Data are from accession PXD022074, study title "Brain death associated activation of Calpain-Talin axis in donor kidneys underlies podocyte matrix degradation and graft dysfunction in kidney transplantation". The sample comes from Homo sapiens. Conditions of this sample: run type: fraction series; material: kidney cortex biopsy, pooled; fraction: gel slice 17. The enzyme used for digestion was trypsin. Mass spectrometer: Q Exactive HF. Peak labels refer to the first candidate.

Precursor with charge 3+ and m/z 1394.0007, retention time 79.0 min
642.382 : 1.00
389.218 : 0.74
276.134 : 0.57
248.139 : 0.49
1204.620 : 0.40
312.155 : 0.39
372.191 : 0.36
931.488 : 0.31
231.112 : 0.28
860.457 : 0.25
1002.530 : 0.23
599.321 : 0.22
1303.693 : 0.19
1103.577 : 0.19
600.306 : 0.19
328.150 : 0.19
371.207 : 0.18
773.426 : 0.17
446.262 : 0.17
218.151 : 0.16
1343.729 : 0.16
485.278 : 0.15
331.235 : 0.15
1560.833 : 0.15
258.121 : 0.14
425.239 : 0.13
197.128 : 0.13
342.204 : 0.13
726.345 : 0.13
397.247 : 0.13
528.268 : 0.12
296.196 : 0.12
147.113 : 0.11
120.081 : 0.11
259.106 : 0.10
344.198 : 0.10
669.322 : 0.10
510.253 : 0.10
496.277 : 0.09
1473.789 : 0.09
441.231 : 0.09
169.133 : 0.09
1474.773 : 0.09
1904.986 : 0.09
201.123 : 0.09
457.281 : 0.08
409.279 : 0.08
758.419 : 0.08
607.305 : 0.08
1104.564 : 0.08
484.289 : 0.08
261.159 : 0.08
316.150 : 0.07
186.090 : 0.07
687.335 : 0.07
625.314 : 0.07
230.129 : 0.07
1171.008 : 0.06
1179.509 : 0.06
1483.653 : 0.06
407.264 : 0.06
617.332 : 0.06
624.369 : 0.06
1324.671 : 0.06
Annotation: Imm-F 120.081; y1 147.113; internal PV-CO 169.133; internal PV 197.128; y2-NH3 201.123; y2 218.151; a2 248.139; b2-H2O 258.121; b2-NH3 259.106; internal FL 261.159; b2 276.134; internal PVD 312.155; internal LDS 316.150; y3 331.235; internal LLD 342.204; b3-H2O 371.207; b3-NH3 372.191; b3 389.218; internal PVDI 425.239; y4 446.262; b4-H2O 484.289; b4-NH3 485.278; internal PVDIA 496.277; b5-H2O 599.321; b5-NH3 600.306; b5 617.332; y6-H2O 624.369; y6 642.382; b6-NH3 687.335; y7 773.426; y8 860.457; y9 931.488; y10 1002.530; y11 1103.577; b20-H2O²⁺ 1179.509; y12 1204.620; y13 1303.693; y15 1473.789; y16 1560.833
Possible identities:
1. QFLLDSGYFSDNILC(cam)HFC(cam)ASMISGLVTTAASMPVDIAK	0.90
Mods: carbamidomethylation on C15 and carbamidomethylation on C18; Chemical formula: C185H287N45O57S4; Calculated monoisotopic mass: 4178.9825 Da; Error: -0.5 ppm; Bond coverage: 17 of 37; Protein match: Mitochondrial 2-oxoglutarate/malate carrier protein (SLC25A11, Q02978); Taxon: Homo sapiens; Neutral mass: 4178.980 Da